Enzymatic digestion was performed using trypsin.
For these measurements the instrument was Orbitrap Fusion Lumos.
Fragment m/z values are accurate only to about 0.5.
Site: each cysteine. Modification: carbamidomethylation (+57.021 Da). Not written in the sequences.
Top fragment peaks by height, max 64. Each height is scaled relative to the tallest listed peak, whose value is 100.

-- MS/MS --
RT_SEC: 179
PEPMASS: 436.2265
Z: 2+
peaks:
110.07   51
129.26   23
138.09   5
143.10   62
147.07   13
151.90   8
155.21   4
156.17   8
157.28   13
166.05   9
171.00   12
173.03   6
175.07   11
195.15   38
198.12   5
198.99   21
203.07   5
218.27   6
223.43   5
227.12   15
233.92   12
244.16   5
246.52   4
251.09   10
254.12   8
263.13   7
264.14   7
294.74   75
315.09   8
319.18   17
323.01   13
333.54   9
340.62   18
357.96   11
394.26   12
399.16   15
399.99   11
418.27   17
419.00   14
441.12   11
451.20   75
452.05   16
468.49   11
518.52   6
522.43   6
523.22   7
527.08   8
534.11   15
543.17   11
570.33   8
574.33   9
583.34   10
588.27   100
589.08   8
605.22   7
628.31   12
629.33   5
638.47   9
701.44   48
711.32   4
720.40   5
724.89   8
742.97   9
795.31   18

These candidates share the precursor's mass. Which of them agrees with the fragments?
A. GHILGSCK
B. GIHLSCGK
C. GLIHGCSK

Option C.

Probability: 99%
Peak identities: 110.07 imm H, 143.10 a2, 147.07 y1, 171.00 b2, 233.92 y2, 294.74 y5(2+), 394.26 y3, 451.20 y4, 452.05 y4+i, 570.33 y5-H2O, 588.27 y5, 589.08 y5+i, 638.47 b6, 701.44 y6